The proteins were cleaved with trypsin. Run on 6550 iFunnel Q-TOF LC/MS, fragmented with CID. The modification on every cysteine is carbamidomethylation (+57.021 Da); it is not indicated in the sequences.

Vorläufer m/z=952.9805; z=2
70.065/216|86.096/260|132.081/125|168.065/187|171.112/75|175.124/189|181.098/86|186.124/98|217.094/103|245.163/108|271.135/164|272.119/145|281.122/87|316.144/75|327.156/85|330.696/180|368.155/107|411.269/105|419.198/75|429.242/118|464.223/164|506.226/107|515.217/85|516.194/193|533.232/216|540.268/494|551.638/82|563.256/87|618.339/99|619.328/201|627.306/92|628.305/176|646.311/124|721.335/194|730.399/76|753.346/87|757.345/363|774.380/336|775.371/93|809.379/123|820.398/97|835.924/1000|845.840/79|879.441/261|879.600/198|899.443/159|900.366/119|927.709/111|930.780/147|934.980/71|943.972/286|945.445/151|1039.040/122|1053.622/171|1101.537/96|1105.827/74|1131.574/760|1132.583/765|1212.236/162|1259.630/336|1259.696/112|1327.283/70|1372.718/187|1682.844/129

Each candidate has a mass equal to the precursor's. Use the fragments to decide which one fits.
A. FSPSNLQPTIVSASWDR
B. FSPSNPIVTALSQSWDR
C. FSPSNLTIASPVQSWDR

(A)
Counting the matched b and y ions gives 12 for A, 6 for B and 8 for C.

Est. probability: 99%
Fragment ions: 70.065 imm(P), 86.096 imm(L/I), 217.094 b2-H2O, 419.198 b4, 515.217 b5-H2O, 533.232 b5, 563.256 y4, 628.305 b6-H2O, 646.311 b6, 721.335 y6, 757.345 b7-NH3, 774.380 b7, 820.398 y7, 835.924 y15++, 879.441 y16++, 943.972 prec-H2O++, 1131.574 y10, 1132.583 y10 M+1, 1259.630 y11, 1372.718 y12